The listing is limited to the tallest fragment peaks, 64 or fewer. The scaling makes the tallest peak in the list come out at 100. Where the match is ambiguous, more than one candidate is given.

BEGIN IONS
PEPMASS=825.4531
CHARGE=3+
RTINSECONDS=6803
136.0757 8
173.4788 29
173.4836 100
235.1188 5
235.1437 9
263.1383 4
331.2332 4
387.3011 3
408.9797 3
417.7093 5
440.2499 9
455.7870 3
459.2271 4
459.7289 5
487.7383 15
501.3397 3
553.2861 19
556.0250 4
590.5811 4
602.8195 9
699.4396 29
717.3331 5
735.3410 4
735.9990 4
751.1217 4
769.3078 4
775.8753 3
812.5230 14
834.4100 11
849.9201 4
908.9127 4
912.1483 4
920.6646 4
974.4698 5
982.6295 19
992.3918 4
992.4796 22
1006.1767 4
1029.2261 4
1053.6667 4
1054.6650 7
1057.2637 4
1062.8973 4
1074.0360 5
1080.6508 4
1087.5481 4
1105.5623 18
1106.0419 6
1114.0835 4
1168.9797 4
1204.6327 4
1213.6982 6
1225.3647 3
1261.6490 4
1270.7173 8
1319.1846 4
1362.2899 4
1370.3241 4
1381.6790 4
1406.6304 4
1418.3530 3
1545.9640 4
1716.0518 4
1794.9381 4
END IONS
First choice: HPNAESVVTGIVGC[Carbamidomethyl]AGLLPTVAAIK
Confidence: 99%
Mods: carbamidomethylation on C14
Chemical formula: C109H184N30O33S
Theoretical neutral mass: 2473.3363 Da
Error: +0.5 ppm
Observed mass: 2473.337 Da
Explained peaks: 699.4396: y7, 992.4796: b10, 982.6295: y10, 553.2861: b11²⁺, 1105.5623: b11, 487.7383: b10-H2O²⁺, 812.5230: y8, 834.4100: b8, 602.8195: b12²⁺, 440.2499: int. PTVAA, 1270.7173: y13, 1213.6982: y12, 717.3331: b7-H2O, 417.7093: b8²⁺, 974.4698: b10-H2O, 235.1188: b2, 459.7289: b9-H2O²⁺ 13C, 1261.6490: b13, 1087.5481: b11-H2O, 1204.6327: b12, 735.3410: b7, 459.2271: b9-H2O²⁺, 1053.6667: y11, 331.2332: y3, 501.3397: y5

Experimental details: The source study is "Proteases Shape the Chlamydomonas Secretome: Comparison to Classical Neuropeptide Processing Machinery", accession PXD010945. The sample was sourced from Chlamydomonas reinhardtii. Proteins were subjected to digestion with trypsin. The instrument in this experiment was Orbitrap Fusion; ions were fragmented by HCD.